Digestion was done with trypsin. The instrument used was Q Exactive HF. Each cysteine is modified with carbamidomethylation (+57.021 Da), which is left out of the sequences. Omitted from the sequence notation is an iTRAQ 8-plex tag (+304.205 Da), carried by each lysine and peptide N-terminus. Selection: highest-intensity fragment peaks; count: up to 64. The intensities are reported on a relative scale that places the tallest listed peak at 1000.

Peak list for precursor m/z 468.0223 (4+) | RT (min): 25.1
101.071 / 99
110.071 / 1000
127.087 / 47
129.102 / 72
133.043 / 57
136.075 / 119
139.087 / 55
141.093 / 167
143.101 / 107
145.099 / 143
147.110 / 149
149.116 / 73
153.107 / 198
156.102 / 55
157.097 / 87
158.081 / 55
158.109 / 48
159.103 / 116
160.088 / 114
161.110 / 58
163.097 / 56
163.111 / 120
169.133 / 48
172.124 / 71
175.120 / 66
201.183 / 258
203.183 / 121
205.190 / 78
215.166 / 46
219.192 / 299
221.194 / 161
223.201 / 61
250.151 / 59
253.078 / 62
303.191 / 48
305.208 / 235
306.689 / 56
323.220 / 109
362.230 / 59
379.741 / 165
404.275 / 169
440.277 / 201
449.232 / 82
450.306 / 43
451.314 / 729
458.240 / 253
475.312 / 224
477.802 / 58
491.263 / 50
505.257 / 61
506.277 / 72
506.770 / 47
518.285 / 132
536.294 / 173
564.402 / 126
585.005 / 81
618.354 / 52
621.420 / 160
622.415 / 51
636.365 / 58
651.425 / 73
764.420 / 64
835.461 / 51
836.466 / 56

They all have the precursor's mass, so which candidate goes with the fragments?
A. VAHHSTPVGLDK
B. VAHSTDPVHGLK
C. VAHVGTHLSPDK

(B)

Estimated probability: 0.99
Assignments:
ion	m/z
Imm-H	110.071
y1	451.314
b6^2	458.240
tag ion	305.208
b2	475.312
b1	404.275
y4^2	379.741
y3	621.420
y2	564.402
b6-H2O^2	449.232
y6^2	477.802
b3^2	306.689
b7^2	506.770